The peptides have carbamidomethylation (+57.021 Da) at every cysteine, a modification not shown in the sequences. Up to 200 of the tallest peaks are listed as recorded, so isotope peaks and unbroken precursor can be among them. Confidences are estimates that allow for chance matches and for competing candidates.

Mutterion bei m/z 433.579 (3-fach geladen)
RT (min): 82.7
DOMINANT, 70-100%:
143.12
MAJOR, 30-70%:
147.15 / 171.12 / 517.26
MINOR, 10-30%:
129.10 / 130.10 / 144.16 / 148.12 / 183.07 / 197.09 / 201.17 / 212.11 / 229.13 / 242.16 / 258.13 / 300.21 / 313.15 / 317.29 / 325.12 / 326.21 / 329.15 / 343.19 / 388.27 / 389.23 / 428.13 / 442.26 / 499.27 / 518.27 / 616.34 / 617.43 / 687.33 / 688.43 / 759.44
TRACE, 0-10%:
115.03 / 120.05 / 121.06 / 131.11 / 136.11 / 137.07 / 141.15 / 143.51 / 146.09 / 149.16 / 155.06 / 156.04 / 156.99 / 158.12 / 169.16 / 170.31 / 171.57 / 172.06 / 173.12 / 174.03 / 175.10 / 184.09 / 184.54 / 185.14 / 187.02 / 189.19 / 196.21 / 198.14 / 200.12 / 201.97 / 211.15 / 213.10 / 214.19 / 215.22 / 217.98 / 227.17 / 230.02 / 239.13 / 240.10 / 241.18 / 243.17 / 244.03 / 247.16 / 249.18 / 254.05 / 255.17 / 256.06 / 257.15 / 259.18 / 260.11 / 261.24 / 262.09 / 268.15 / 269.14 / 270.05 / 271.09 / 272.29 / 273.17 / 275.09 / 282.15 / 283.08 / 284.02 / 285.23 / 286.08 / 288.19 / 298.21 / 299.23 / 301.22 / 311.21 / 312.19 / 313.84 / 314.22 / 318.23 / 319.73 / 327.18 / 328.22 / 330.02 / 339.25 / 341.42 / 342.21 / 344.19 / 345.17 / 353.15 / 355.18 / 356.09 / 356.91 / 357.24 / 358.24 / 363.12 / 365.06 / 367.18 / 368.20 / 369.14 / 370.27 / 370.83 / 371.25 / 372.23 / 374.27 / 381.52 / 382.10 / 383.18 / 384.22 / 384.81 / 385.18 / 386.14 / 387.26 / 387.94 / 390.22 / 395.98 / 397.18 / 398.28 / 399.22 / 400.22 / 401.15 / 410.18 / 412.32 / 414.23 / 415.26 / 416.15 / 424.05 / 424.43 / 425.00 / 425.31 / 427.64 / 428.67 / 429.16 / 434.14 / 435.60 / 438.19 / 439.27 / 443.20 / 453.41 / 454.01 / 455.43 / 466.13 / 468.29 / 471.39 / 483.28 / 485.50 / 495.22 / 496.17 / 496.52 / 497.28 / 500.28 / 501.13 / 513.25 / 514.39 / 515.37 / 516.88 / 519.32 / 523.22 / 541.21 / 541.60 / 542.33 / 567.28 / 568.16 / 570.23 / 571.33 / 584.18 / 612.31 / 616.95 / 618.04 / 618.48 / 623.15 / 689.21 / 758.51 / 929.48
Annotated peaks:
147.15 → y1 +K
260.11 → y2 +I
317.29 → y3 +G
388.27 → y4 +A
517.26 → y5 +E
616.34 → y6 +V
687.33 → y7 +A
758.51 → y8 +A
171.12 → b2 +AV
300.21 → b3 +E
428.13 → b5 +AG
612.31 → b7 +LA
129.10 → y1-18
130.10 → y1-17
242.16 → y2-18
499.27 → y5-18
353.15 → b4-18
143.12 → a2
343.19 → a4
400.22 → a5
Ranking:
  AVEAGLAAVEAGIK [confident, 99%]
Chemical formula: C57H99N15O19 | Monoisotopic mass: 1297.7242 Da | Intensity explained: 32% | Bond coverage: 11 of 13 | From protein: GS catalytic domain-containing protein (AB1Y20_014018, A0AB34II45) | Measured neutral mass: 1297.715 Da

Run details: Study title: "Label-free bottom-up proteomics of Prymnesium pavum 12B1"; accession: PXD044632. The sample was taken from Prymnesium parvum. The protein sample was treated with trypsin for digestion. MS instrument: Orbitrap Fusion | fragmentation: HCD. MS2 resolution: low (0.5 m/z tolerance).